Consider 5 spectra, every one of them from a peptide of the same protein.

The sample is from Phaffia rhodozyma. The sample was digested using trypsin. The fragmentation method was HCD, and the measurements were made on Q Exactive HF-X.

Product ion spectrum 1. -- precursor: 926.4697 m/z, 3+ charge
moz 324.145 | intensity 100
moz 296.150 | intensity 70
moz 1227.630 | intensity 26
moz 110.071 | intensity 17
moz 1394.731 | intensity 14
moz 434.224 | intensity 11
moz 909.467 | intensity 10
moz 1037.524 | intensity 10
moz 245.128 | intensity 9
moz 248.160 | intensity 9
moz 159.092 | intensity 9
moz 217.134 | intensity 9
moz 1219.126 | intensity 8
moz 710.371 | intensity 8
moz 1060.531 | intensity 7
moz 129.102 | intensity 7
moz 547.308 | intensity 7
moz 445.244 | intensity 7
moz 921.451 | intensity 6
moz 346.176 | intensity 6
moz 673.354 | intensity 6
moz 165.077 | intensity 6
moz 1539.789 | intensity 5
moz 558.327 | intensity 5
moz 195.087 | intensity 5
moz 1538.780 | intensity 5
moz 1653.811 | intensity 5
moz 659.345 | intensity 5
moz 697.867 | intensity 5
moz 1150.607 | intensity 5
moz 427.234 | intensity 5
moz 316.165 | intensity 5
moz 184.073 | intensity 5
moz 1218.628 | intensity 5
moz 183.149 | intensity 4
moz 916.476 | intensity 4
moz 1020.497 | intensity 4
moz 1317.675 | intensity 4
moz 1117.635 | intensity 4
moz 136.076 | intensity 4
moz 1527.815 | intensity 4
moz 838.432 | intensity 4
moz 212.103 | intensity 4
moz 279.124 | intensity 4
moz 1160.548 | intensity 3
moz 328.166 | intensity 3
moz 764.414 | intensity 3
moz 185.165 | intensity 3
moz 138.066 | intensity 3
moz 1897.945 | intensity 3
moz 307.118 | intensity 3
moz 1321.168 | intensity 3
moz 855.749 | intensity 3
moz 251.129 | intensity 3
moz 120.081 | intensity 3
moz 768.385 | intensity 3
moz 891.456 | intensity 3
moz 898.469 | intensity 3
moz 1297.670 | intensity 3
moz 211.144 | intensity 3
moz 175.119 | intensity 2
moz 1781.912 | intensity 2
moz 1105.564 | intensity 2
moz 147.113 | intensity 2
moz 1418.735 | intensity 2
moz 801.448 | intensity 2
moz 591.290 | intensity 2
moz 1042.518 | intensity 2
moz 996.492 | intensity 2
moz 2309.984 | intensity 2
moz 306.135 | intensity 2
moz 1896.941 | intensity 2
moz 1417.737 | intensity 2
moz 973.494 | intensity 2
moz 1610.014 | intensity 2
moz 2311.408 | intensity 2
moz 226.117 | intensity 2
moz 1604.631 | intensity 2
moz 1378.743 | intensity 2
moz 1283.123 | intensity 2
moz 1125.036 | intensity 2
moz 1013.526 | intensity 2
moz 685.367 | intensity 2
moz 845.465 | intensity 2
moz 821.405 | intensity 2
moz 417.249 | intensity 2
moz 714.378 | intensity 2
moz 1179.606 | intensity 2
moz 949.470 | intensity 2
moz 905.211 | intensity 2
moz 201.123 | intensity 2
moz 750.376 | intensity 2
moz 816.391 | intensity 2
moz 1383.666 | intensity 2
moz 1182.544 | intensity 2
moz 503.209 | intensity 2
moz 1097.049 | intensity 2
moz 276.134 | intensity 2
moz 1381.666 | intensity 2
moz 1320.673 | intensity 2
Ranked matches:
1. HWPFTVIDKDGSPFIQAQYLGETK (99%)
Fragment ions: y1 147.11; y2 248.16; y4 434.22; y5 547.31; y6 710.37; y7 838.43; y8 909.47; y9 1037.52; y10 1150.61; y11 1297.67; y12 1394.73; y12++ 697.87; y14 1538.78; y15 1653.81; y16 1781.91; y16++ 891.46; y17 1896.94; y20++ 1105.56; y22++ 1227.63; y23++ 1320.67; b2 324.15; b6 768.39; b8 996.49; b12 1383.67; y1-H2O 129.10; y7-NH3 821.41; y9-NH3 1020.50; y20-NH3++ 1097.05; y22-H2O++ 1218.63; y22-NH3++ 1219.13; b2-H2O 306.14; b6-H2O 750.38; a2 296.15; internal TV 201.12; internal PF-CO 217.13; internal PF 245.13; internal PFT-H2O 328.17; internal PFT 346.18; internal PFTV 445.24; internal PFTVI 558.33; internal PFTVID 673.35; internal PFIQAQ 685.37; imm. H 110.07; imm. F 120.08; imm. Y 136.08; imm. W 159.09; y23++ M+1 1321.17; y14 M+1 1539.79; y17 M+1 1897.95

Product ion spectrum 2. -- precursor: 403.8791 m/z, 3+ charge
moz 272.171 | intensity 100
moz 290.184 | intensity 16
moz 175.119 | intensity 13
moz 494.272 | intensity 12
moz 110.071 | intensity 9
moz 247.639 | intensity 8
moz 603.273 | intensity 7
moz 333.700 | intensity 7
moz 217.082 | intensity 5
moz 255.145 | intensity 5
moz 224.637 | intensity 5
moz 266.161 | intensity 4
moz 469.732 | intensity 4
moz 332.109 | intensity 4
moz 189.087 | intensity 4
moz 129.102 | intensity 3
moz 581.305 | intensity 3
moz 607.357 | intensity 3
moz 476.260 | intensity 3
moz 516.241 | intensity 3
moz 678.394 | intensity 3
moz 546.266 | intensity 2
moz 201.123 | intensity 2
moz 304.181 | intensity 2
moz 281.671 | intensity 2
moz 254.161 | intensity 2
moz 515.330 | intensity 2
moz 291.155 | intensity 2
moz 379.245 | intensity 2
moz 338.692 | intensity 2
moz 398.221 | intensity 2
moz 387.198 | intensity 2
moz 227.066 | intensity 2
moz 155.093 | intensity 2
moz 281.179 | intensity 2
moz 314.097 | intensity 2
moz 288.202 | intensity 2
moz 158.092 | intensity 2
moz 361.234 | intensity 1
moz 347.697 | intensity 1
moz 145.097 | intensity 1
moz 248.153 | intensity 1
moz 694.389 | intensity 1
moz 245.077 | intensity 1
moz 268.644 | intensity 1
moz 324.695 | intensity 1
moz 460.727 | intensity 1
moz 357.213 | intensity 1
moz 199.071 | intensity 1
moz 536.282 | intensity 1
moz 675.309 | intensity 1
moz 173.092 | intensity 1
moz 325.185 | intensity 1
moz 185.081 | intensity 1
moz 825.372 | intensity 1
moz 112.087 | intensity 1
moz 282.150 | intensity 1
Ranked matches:
1. HKLDISEDPR (99%)
Fragment ions: y1 175.12; y2 272.17; y3 387.20; y4 516.24; y5 603.27; b2 266.16; b3 379.25; b4 494.27; b4++ 247.64; b5 607.36; b5++ 304.18; b6 694.39; b6++ 347.70; b8++ 469.73; y1-NH3 158.09; y2-H2O 254.16; y2-NH3 255.15; b2-H2O 248.15; b3-H2O 361.23; b4-H2O 476.26; b6-H2O++ 338.69; b8-H2O++ 460.73; internal SE-CO 189.09; internal SE-H2O 199.07; internal IS 201.12; internal SE 217.08; internal ED-H2O 227.07; internal ED 245.08; internal SED-H2O 314.10; internal SED 332.11; internal KLD 357.21; imm. H 110.07; imm. R-NH3 112.09

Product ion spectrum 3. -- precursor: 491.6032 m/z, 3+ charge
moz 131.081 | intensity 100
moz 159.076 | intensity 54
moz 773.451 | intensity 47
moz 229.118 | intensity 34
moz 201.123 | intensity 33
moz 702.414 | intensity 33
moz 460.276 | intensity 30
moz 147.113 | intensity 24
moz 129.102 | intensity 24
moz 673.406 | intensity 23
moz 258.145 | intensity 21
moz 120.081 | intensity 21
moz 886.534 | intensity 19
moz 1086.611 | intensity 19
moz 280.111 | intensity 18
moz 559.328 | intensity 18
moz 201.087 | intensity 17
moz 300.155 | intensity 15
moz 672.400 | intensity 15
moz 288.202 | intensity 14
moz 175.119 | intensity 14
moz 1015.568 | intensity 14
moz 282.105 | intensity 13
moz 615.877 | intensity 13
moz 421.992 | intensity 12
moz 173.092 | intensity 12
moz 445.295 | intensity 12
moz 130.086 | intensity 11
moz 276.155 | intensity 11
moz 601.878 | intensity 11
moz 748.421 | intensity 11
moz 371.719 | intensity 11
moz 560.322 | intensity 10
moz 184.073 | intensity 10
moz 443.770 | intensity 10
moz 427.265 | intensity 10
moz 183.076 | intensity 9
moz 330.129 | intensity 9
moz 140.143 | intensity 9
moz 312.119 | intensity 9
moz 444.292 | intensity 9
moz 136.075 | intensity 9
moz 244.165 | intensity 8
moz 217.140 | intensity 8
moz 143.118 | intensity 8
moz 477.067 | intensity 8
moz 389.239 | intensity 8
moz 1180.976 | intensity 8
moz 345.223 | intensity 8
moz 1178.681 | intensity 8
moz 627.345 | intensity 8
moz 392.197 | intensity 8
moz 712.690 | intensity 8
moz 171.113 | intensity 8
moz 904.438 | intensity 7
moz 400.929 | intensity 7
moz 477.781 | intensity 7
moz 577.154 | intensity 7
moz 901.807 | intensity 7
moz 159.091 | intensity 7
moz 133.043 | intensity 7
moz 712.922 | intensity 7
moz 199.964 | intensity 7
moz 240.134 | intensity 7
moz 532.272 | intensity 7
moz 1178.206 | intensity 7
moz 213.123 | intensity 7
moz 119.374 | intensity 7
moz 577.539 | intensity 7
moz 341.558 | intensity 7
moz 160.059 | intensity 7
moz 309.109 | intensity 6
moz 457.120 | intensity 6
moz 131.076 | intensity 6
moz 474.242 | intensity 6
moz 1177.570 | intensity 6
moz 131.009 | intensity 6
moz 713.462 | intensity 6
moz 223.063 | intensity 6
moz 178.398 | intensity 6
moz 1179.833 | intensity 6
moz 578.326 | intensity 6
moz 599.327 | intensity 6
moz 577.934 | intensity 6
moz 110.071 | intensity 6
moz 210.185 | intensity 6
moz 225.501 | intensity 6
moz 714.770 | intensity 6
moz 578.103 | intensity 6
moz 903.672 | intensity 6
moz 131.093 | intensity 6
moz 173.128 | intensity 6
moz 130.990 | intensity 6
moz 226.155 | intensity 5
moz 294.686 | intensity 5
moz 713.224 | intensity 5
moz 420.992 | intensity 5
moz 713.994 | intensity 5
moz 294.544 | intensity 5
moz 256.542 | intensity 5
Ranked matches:
1. SAVEAELAK(gg)ALEK (99%)
Fragment ions: y1 147.11; y2 276.16; y3 389.24; y4 460.28; y5 702.41; y6 773.45; y7 886.53; y7++ 443.77; y8 1015.57; y9 1086.61; b2 159.08; b3 258.15; b11++ 599.33; y1-H2O 129.10; y1-NH3 130.09; b3-H2O 240.13; a2 131.08; internal AVE 300.16; internal EAE-H2O 312.12; internal EAE 330.13; internal LAK(gg) 427.27

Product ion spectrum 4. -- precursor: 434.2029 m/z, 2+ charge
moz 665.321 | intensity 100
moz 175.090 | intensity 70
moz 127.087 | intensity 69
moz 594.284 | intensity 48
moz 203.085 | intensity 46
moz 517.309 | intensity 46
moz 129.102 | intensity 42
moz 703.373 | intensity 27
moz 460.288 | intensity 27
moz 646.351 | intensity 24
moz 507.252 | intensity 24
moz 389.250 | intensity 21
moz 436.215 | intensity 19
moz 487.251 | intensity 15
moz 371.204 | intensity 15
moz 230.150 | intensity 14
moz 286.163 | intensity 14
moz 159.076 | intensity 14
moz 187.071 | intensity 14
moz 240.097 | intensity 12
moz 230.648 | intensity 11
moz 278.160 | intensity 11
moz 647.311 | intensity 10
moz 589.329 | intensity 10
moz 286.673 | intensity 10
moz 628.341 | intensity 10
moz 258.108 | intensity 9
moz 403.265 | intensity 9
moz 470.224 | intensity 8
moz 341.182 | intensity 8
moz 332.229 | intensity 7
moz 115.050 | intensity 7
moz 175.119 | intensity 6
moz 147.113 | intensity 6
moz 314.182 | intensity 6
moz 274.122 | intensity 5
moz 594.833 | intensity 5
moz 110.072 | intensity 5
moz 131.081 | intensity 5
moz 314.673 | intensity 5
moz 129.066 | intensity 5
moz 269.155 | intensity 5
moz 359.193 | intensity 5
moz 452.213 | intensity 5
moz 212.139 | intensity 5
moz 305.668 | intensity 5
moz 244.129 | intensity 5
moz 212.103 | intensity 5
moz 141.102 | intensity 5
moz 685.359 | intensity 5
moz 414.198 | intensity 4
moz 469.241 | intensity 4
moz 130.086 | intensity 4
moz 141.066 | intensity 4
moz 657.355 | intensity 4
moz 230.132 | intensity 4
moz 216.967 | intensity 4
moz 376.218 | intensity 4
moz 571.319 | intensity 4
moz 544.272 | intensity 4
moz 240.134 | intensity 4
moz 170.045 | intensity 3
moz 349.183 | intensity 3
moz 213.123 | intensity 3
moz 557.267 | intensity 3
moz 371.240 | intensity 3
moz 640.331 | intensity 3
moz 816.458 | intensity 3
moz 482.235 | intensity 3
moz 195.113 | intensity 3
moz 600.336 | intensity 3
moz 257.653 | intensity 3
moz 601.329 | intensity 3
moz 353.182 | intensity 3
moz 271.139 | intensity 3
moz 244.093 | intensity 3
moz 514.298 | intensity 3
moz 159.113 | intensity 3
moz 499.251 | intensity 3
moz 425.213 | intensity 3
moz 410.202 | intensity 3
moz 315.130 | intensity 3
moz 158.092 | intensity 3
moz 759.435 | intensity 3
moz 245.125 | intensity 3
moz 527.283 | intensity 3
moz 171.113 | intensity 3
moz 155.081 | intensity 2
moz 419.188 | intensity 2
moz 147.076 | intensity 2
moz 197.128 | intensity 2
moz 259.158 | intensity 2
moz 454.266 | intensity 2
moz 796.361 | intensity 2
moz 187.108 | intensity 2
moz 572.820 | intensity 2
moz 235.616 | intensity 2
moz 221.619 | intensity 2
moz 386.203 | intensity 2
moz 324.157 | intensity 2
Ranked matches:
1. AMASASSSR (99%)
Fragment ions: y1 175.12; y3 349.18; y4 436.22; y5 507.25; y6 594.28; y7 665.32; y8 796.36; b2 203.09; b3 274.12; y1-NH3 158.09; y2-NH3 245.13; y4-NH3 419.19; y7-H2O 647.31; y7-H2O++ 324.16; a2 175.09

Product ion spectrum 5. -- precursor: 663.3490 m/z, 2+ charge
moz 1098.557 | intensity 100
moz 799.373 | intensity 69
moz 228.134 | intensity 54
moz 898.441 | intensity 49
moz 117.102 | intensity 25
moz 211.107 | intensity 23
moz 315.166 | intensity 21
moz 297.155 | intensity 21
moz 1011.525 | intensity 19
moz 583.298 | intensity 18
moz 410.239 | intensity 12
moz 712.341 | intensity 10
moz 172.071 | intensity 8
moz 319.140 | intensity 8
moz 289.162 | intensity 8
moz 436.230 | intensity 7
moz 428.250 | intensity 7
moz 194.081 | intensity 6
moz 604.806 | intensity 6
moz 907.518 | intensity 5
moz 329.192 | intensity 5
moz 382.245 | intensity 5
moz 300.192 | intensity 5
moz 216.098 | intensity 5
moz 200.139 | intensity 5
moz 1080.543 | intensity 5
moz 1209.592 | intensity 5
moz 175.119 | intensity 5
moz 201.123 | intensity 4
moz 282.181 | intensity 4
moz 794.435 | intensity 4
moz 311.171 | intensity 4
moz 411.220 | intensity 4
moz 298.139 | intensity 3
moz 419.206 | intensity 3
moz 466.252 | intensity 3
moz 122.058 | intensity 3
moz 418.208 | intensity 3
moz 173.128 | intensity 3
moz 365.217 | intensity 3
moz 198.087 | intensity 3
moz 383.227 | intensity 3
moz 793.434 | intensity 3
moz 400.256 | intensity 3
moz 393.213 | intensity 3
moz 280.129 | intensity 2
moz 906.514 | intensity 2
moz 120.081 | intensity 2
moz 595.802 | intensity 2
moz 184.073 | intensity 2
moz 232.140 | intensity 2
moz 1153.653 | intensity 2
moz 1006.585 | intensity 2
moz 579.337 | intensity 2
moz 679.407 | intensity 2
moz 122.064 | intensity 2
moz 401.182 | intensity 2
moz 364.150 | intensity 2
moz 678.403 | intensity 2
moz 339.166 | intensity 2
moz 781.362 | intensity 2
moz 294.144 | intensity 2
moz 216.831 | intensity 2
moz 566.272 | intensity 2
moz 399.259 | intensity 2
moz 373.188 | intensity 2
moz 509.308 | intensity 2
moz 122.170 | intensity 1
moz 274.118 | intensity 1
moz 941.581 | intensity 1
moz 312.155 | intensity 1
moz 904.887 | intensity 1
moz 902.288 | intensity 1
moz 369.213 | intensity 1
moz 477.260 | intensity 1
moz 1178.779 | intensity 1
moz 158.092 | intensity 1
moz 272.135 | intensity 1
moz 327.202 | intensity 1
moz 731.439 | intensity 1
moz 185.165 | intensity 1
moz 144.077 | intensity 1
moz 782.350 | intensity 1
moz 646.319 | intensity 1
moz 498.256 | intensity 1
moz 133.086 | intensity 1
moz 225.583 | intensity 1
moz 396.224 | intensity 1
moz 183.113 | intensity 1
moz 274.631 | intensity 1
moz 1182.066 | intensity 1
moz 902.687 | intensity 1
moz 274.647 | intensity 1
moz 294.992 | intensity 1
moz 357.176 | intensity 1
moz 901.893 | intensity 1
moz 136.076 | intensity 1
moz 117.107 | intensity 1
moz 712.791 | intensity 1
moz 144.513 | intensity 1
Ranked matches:
1. VQSLVSEFFGGR (99%)
Fragment ions: y1 175.12; y2 232.14; y3 289.16; y4 436.23; y5 583.30; y6 712.34; y7 799.37; y8 898.44; y9 1011.53; y10 1098.56; b2 228.13; b3 315.17; b4 428.25; y1-NH3 158.09; y3-NH3 272.14; y4-NH3 419.21; y5-NH3 566.27; y7-H2O 781.36; y7-NH3 782.35; y10-H2O 1080.54; y11-NH3 1209.59; y11-H2O++ 604.81; b2-NH3 211.11; b3-H2O 297.16; b3-NH3 298.14; b4-H2O 410.24; b4-NH3 411.22; b5-H2O 509.31; a2 200.14; a4 400.26; internal SL-CO 173.13; internal SL-H2O 183.11; internal QS-H2O 198.09; internal SL 201.12; internal QS 216.10; internal SLV-H2O 282.18; internal SLV 300.19; internal SEF 364.15; imm. F 120.08

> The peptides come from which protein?
non-chaperonin molecular chaperone ATPase (A0A0F7ST05).

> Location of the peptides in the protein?
HWPFTVIDKDGSPFIQAQYLGETK (93-116), HKLDISEDPR (253-262), VQSLVSEFFGGR (350-361), SAVEAELAKALEK (572-584), AMASASSSR (609-617).

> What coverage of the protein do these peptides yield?
11% (68 of 617 residues).